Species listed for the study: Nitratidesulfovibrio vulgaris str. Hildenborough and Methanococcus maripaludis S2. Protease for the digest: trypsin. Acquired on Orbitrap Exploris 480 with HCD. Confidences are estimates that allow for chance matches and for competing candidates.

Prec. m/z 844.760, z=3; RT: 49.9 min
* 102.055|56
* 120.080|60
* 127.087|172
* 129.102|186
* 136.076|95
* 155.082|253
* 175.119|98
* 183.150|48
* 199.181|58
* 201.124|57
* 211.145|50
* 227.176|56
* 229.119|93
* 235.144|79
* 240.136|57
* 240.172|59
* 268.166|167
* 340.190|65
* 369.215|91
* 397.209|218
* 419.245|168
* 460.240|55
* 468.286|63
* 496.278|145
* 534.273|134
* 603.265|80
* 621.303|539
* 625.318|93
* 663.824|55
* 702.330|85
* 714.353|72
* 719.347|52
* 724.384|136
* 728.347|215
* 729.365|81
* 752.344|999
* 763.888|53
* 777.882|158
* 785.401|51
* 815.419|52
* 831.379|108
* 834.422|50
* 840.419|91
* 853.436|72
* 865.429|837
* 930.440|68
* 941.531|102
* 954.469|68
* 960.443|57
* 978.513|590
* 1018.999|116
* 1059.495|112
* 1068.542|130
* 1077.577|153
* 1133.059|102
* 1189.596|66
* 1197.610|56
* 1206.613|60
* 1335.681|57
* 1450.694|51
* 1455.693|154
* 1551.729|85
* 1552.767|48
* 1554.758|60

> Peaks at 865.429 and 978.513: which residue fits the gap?
Taking the difference yields 113.084, in agreement with leucine or isoleucine (L/I), residue mass 113.084.

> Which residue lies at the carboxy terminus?
Residue: arginine (R).

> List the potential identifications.
1. GPLEVEVEKTDEEVLLMSDLMR [99%]

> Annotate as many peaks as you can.
immonium E	102.055
a2	127.087
b2	155.082
y1	175.119
int PL-28	183.150
int LL-28	199.181
int EV-28	201.124
int PL	211.145
int LL	227.176
int EV	229.119
a3	240.172
b3	268.166
int PLE	340.190
a4	369.215
b4	397.209
y3	419.245
a5	468.286
b5	496.278
y4	534.273
y5	621.303
b6	625.318
b12(2+)	663.824
b13-18(2+)	719.347
b7	724.384
b13(2+)	728.347
y6	752.344
b14(2+)	777.882
b15(2+)	834.422
y14(2+)	840.419
b8	853.436
y7	865.429
y16(2+)	954.469
y8	978.513
y17(2+)	1018.999
y18(2+)	1068.542
y9	1077.577
y19(2+)	1133.059
y20(2+)	1189.596
b11	1197.610
y10	1206.613
y11	1335.681
y12	1450.694
b13	1455.693
y13	1551.729
b14	1554.758

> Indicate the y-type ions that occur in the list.
y1, y3, y4, y5, y6, y7, y8, y9, y10, y11, y12, y13, y14, y16, y17, y18, y19 and y20.

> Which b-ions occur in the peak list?
b2, b3, b4, b5, b6, b7, b8, b11, b12, b13, b14 and b15.